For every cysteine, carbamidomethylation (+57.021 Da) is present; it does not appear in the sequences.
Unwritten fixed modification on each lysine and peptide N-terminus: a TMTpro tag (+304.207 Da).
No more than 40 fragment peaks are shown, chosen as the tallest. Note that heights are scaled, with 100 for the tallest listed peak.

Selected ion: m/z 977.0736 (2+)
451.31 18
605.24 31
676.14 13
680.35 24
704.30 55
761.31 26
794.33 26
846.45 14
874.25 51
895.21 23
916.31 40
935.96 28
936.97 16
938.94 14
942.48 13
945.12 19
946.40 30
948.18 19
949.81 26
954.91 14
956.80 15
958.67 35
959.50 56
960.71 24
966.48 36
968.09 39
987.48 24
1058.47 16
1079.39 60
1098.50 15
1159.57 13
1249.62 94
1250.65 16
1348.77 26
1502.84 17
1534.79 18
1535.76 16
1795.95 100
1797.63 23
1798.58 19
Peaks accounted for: 451.31 = y1 | 605.24 = b2 | 680.35 = y3 | 704.30 = b3 | 761.31 = b4 | 794.33 = y4 | 846.45 = a5 | 874.25 = b5 | 959.50 = a6 | 966.48 = y6 | 968.09 = prec-H2O(2+) | 987.48 = b6 | 1058.47 = b7 | 1079.39 = y7 | 1159.57 = b8 | 1249.62 = y9 | 1250.65 = y9 iso1 | 1348.77 = y10 | 1502.84 = b11 | 1534.79 = y11 | 1535.76 = y11 iso1
Likeliest peptide: NWVGILATNTQK
Reliability: 0.99
Runners-up: none in contention
Modifications: only the fixed ones; Chemical formula: C76[13C]14H147N19[15N]4O24; Precursor error: -0.7 ppm; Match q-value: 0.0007; Source protein: Interferon-induced GTP-binding protein Mx2 (MX2, P20592); Position in protein: 460-471; Protein's organism: Homo sapiens

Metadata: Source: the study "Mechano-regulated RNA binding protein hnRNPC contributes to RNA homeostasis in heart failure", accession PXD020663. The biological material was derived from Homo sapiens. Digest: trypsin. Fragmentation was carried out by CID, with Orbitrap Fusion Lumos as the instrument. Fragment tolerance: 0.5 m/z.